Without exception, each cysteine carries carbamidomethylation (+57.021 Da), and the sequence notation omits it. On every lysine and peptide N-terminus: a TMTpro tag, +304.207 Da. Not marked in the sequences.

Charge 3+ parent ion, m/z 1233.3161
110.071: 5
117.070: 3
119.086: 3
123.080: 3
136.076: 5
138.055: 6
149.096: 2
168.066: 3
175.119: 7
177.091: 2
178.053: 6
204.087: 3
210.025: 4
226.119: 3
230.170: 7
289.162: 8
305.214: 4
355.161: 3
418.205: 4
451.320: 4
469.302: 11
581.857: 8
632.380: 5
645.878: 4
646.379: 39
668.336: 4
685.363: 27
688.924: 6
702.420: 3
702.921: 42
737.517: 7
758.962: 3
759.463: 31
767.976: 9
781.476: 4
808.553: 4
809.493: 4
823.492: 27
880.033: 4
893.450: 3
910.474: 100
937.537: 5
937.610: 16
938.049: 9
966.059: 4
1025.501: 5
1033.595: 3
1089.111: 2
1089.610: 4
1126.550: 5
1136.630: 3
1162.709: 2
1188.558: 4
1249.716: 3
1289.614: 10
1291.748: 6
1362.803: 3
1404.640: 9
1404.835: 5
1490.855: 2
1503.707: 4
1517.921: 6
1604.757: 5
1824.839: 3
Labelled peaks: 136.076 is imm. Y, 175.119 is y1, 226.119 is int. PQ, 289.162 is y3, 305.214 is tag ion, 355.161 is int. EPQ, 418.205 is y4, 469.302 is b3 2+, 581.857 is b5 2+, 646.379 is b6 2+, 668.336 is y7-NH3, 685.363 is y7, 702.921 is b7 2+, 737.517 is b1, 759.463 is b8 2+, 808.553 is b2, 823.492 is b9 2+, 880.033 is b10 2+, 893.450 is y9-NH3, 910.474 is y9, 966.059 is b12 2+, 1025.501 is y10, 1089.111 is b14-H2O 2+, 1089.610 is b14-NH3 2+, 1126.550 is y11, 1162.709 is b5, 1289.614 is y12, 1291.748 is b6, 1404.640 is y13, 1404.835 is b7, 1503.707 is y14, 1517.921 is b8, 1604.757 is y15, 1824.839 is y17
Top hit: KAEPQELLQLDGYTVDYTDPQPGLEGGR
Confidence: 0.99
Other possibilities: nothing close
Mods: only the fixed ones; Calculated monoisotopic mass: 3696.9132 Da; Mass error: +3.6 ppm; Share of listed intensity explained: 75%; Backbone bonds with an ion: 22 of 27; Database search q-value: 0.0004; Protein match: Calcium-dependent secretion activator 1 (Cadps, Q80TJ1); Position in protein: 561-588; Taxon: Mus musculus; Stretches of unproven order: P4-Q5, P20-Q21, P22-L24

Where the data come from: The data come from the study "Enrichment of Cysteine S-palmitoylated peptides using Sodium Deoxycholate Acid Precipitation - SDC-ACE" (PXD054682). The study covers Acyrthosiphon pisum and Mus musculus. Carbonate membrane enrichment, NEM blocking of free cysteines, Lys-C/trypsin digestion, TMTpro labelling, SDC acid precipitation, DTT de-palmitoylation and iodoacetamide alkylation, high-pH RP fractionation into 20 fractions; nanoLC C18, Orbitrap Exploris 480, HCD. Recorded for this sample: material: tissue membrane protein fraction (pooled TMT mix of six tissues); tmt channels: kidney, heart, brain, liver, brown adipose tissue, white adipose tissue (2 replicates each), tissue mixture; extract: SDC-ACE enriched de-palmitoylated peptides; method: TMTpro labelling, high pH RP fractionation, Orbitrap Exploris 480, HCD; fraction: high pH fraction 04. Protease used: trypsin. Precursors were fragmented using HCD.